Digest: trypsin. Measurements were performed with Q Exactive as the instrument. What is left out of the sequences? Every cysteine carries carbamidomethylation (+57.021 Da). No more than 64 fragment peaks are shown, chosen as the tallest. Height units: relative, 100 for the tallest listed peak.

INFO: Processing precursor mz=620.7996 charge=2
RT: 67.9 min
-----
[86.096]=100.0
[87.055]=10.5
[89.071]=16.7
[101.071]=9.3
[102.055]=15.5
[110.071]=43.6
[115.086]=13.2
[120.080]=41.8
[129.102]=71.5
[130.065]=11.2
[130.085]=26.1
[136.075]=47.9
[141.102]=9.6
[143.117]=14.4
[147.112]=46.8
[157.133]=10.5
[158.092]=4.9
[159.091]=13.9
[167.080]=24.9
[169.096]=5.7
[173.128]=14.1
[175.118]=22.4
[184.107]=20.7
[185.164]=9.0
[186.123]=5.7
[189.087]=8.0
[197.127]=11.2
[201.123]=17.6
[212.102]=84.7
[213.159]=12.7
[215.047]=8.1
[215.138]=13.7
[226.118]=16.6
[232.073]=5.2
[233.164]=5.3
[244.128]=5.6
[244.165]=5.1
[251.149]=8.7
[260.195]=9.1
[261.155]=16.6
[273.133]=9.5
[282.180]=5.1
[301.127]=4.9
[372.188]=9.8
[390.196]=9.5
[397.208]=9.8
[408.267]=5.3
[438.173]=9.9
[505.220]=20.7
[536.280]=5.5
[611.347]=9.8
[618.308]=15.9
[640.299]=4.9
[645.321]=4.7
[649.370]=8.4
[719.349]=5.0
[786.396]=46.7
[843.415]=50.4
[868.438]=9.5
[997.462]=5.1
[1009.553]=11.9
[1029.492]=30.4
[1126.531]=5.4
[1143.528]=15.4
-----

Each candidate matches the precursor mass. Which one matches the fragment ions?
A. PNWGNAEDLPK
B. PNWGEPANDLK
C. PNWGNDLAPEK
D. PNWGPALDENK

D, sequence PNWGPALDENK. How many b and y ions match? 7 for A, 7 for B, 6 for C and 10 for D.

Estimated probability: 0.99
Marked peaks:
immonium L/I	86.096
b2+	212.102
y1-H2O+	129.102
y8+	843.415
y1+	147.112
y7+	786.396
y9+	1029.492
y1-NH3+	130.085
a2+	184.107
y4+	505.220
int(GPA)	226.118
y2+	261.155
y5+	618.308
immonium E	102.055
y10+	1143.528
immonium W	159.091
immonium N	87.055
b4-NH3+	438.173
int(PALD)	397.208
y3-H2O+	372.188
int(PA-CO)	141.102
y3+	390.196
int(NW-CO)	273.133
int(PA)	169.096
y2-NH3+	244.128
int(PAL)	282.180
b7-NH3+	719.349
int(NW)	301.127